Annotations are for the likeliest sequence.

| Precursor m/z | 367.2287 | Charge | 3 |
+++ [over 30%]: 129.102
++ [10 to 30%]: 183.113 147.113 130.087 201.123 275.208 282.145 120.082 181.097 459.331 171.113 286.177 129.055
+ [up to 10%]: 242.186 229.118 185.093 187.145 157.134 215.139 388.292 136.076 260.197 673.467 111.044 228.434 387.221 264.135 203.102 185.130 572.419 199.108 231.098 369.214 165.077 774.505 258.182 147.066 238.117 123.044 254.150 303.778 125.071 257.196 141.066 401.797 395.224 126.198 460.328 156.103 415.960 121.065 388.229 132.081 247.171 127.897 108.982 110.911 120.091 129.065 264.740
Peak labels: 147.11 y1, 275.21 y2, 388.29 y3, 459.33 y4, 572.42 y5, 673.47 y6, 774.51 y7, 229.12 b2, 129.10 y1-H2O, 130.09 y1-NH3, 257.20 y2-H2O, 258.18 y2-NH3, 201.12 a2, 286.18 internal-TIA, 387.22 internal-TTIA
Candidate: LDPTTIALKK 0.99
Elemental formula: C50H90N12O15
Calculated mass: 1098.6649 Da
Organism: Drosophila melanogaster
Observed mass: 1098.664 Da
Stretches of unproven order: L1-D2

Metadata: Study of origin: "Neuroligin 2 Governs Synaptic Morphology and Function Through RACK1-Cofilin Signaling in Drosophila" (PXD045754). The sample comes from Drosophila melanogaster. Sample conditions: extract: affinity pull-down. Proteins were digested with trypsin. The peptide ions were fragmented by HCD; the mass spectrometer was Q Exactive.